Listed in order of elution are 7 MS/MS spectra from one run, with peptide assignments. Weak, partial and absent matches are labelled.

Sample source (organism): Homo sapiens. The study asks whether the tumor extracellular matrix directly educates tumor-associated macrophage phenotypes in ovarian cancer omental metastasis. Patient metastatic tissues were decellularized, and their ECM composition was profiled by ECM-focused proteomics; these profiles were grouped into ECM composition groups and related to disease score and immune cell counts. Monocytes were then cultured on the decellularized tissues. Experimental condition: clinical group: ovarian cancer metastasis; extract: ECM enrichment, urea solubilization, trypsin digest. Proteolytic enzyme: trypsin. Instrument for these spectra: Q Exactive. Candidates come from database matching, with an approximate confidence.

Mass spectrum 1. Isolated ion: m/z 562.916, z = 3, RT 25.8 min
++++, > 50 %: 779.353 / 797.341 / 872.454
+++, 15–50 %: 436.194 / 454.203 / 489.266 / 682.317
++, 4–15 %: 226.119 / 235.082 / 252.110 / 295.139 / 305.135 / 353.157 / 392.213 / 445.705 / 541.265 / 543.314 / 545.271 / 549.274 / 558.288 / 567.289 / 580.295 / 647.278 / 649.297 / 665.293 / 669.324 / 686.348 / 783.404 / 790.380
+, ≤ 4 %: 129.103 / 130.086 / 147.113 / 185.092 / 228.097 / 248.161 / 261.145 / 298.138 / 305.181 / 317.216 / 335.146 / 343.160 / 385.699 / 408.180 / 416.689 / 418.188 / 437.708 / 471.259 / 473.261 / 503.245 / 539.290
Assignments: b7 (797.341); y5 (489.266); b6 (682.317); b4-H2O (436.194); b4 (454.203); b6-NH3 (665.293); y6 (649.297); y4 (392.213); y8++ (445.705); b5 (567.289); b5-H2O (549.274); b3 (353.157); y3 (305.181); a5 (539.290); y5-H2O (471.259); y1 (147.113); int(PSGT) (343.160); y1-H2O (129.103); b3-H2O (335.146); y2 (248.161); y1-NH3 (130.086); int(PS) (185.092)
Call: HSQTIDDP[+15.9949]QC[+57.0215]PSGTK, probability 75%

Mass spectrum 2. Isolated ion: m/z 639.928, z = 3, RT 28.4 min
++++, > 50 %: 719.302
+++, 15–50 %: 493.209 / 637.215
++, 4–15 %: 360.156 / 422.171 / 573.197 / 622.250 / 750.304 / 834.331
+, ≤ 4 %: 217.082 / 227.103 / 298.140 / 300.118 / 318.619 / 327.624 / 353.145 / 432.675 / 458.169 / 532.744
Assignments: y6 (719.302); y4 (493.209); b5-NH3 (637.215); y7 (834.331); b6-NH3 (750.304); y5 (622.250); int(PEAC[+57.0215]D) (573.197); y6++ (360.156); y3 (422.171); b5-H2O++ (318.619); b5++ (327.624); int(PEAC[+57.0215]) (458.169); int(DT) (217.082); b7-H2O++ (432.675); int(PE) (227.103); int(PEA) (298.140)
Call: QC[+57.0215]HNNIDTTDPEAC[+57.0215]DK, probability 90%
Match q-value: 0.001
From protein: Laminin subunit beta-1 (LAMB1, P07942)
Organism: Homo sapiens
Order taken from the database: Q1-N5, I6-T9, C14-K16

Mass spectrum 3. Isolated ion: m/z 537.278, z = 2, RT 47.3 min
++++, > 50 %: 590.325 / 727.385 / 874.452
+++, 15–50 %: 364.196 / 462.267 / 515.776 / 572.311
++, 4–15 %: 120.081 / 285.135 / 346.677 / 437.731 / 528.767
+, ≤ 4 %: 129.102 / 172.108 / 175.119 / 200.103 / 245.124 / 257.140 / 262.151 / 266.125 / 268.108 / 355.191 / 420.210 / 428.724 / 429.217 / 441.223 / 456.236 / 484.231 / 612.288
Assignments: y6 (727.385); y5 (590.325); y7 (874.452); y4 (462.267); y6++ (364.196); y5-H2O (572.311); y7++ (437.731); int(FH) (285.135); p-NH3++ (528.767); imm(F) (120.081); b2 (200.103); b4 (484.231); int(HQ) (266.125); b5 (612.288); y6-H2O++ (355.191); int(FH-CO) (257.140); y1 (175.119); y2 (262.151); y7-NH3++ (429.217); a4 (456.236); y2-NH3 (245.124); y7-H2O++ (428.724); a2 (172.108)
Call: [+43.0058]-GVFHQTVSR, probability 85%
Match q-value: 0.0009
From protein: Collagen alpha-1(VI) chain (COL6A1, P12109)
Organism: Homo sapiens
Order taken from the database: G1-V2, T6-V7

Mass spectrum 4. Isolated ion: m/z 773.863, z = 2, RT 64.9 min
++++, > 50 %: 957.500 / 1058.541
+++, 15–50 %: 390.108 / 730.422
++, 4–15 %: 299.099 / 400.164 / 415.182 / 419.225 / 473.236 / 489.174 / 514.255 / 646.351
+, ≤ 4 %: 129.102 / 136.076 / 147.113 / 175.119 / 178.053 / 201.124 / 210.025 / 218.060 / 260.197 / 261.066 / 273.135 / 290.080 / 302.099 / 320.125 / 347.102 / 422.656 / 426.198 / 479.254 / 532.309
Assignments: y9 (957.500); y10 (1058.541); b3 (390.108); y6 (646.351); y4 (419.225); b4 (489.174); b2 (261.066); y5 (532.309); int(C[+57.0215]E) (290.080); int(PDVN) (426.198); y9++ (479.254); y1 (147.113); int(VT) (201.124); y1-H2O (129.102)
Call: [+43.0058]-GC[+57.0215]EVTPDVNISGQK, probability 85%
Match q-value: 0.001
From protein: Fermitin family homolog 2 (FERMT2, Q96AC1)
Organism: Homo sapiens
Order taken from the database: G1-C2, P6-V8, S11-Q13

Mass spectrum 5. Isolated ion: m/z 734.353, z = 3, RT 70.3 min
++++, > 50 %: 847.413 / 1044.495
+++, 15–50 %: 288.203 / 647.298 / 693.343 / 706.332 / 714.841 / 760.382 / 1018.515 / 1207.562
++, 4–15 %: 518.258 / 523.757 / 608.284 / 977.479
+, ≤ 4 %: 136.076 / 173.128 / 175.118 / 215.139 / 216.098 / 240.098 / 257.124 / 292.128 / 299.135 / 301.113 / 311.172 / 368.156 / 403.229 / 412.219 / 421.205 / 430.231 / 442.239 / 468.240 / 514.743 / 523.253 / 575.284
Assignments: y7 (847.413); y5 (647.298); y6 (760.382); y2 (288.203); y4 (518.258); y3 (403.229); imm(Y) (136.076); b5-H2O (575.284); y1 (175.118); b4-H2O (412.219); b4 (430.231); int(YQ) (292.128); b3-H2O (311.172); int(SQ) (216.098); a2 (173.128)
Call: ISQTYQQ[+0.9840]QYGRSLEDDIR, probability 30%; ISQTYQQQ[+0.9840]YGRSLEDDIR, probability 30%; ISQTYQ[+0.9840]QQYGRSLEDDIR, probability 25%
From protein: Annexin A4 (ANXA4, P09525)
Organism: Homo sapiens

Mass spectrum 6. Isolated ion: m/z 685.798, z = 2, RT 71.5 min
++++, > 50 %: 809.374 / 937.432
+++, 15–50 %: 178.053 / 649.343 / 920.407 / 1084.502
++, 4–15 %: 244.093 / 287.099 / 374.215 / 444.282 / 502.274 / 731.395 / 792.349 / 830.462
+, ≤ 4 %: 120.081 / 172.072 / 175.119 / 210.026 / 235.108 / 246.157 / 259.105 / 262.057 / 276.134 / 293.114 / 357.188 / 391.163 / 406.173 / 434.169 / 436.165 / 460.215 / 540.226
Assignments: y6 (809.374); y7 (937.432); y7-NH3 (920.407); y8 (1084.502); y5 (649.343); y4 (502.274); b3 (287.099); y6-NH3 (792.349); y3 (374.215); imm(F) (120.081); b4 (434.169); y2 (246.157); y1 (175.119); int(FQ) (276.134); int(FQC[+57.0215]) (436.165); a4 (406.173); b2 (172.072); int(DFQ) (391.163); a3 (259.105); y3-NH3 (357.188)
Call: [+43.0058]-GADFQC[+57.0215]FQQAR, probability 85%
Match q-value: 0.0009
From protein: Collagen alpha-1(XVIII) chain (COL18A1, P39060)
Organism: Homo sapiens
Order taken from the database: G1-A2

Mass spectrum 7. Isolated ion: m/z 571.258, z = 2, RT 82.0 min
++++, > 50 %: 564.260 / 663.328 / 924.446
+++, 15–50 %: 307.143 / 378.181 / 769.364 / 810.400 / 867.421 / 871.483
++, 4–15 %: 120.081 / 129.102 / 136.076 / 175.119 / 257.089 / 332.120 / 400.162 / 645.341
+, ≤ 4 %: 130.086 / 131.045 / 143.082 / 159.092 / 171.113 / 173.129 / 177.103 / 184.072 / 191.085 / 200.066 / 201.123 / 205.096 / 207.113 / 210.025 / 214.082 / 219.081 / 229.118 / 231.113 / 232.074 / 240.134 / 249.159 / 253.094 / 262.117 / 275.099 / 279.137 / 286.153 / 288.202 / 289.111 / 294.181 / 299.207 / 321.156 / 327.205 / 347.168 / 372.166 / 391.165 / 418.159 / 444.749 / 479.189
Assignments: y4 (564.260); y5 (663.328); y8 (924.446); y6 (810.400); y2 (307.143); y7 (867.421); y3 (378.181); imm(F) (120.081); b4 (332.120); y1-H2O (129.102); b3-H2O (257.089); b5 (479.189); b3 (275.099); imm(W) (159.092); b2-H2O (200.066); y1-NH3 (130.086); int(AC[+57.0215]) (232.074); b1 (131.045); int(GF) (205.096); int(GGF) (262.117); int(GF-CO) (177.103)
Call: [+43.0058]-SSGGFVWAC[+57.0215]K, probability 85%
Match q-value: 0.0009
From protein: Isocitrate dehydrogenase [NADP], mitochondrial (IDH2, P48735)
Organism: Homo sapiens
Order taken from the database: C9-K10